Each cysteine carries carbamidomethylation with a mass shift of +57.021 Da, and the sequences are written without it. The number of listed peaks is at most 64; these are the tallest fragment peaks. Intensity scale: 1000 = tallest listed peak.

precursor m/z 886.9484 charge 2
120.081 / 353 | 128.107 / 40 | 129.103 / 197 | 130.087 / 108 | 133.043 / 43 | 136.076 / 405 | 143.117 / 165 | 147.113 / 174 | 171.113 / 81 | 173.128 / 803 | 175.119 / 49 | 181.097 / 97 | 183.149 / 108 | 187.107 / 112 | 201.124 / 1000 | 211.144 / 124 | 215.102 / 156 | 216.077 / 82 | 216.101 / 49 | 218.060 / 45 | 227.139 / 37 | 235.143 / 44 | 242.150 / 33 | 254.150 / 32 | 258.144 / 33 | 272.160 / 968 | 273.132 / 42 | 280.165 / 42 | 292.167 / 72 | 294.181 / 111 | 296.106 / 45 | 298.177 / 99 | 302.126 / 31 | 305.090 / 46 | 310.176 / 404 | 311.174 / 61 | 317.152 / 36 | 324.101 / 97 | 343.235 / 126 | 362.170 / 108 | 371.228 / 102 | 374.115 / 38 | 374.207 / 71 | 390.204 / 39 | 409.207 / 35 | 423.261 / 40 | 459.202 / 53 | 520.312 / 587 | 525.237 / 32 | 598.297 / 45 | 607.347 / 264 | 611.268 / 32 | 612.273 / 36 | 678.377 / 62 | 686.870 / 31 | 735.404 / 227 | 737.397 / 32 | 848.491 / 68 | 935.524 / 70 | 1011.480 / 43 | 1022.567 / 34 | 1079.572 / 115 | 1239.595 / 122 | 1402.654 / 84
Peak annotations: 129.103 -> y1-H2O | 130.087 -> y1-NH3 | 133.043 -> imm C(cam) | 136.076 -> imm Y | 143.117 -> AV-CO internal | 147.113 -> y1 | 171.113 -> AV internal | 173.128 -> a2 | 183.149 -> PI-CO internal | 201.124 -> b2 | 211.144 -> PI internal | 218.060 -> CG internal | 242.150 -> LGA internal | 254.150 -> b3-H2O | 258.144 -> SLG internal | 272.160 -> b3 | 280.165 -> SPI-H2O internal | 292.167 -> y2-H2O | 296.106 -> YC-CO internal | 298.177 -> SPI internal | 305.090 -> CGS internal | 310.176 -> y2 | 324.101 -> YC internal | 343.235 -> a4 | 371.228 -> b4 | 374.207 -> PIY internal | 423.261 -> y3 | 520.312 -> y4 | 607.347 -> y5 | 678.377 -> y6 | 735.404 -> y7 | 848.491 -> y8 | 935.524 -> y9 | 1079.572 -> y11 | 1239.595 -> y12 | 1402.654 -> y13
Best hit: SIAVYCGSSLGASPIYK
Chance of being right: 99%
Formula: C79H125N19O25S
Error: +0.4 ppm
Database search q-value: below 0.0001
Protein: Cytokinin riboside 5'-monophosphate phosphoribohydrolase (PMI0633, B4ESX3)
Taxon: Proteus mirabilis
Probably mixed in: DVFVHYSAIQSDDFK, 2+, precursor 885.92. Ions: 215.102 -> b2 | 294.181 -> y2 | 362.170 -> b3 | 409.207 -> y3 | 598.297 -> b5 | 611.268 -> y5

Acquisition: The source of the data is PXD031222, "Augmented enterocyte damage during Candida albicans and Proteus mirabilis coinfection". Species listed for the study: Candida albicans and Proteus mirabilis HI4320. Conditions of this sample: strain: HI4320; medium: KBM cell culture medium; treatment: none (unconditioned medium); time: 5 h. Protease for the digest: trypsin. Measured on Q Exactive HF.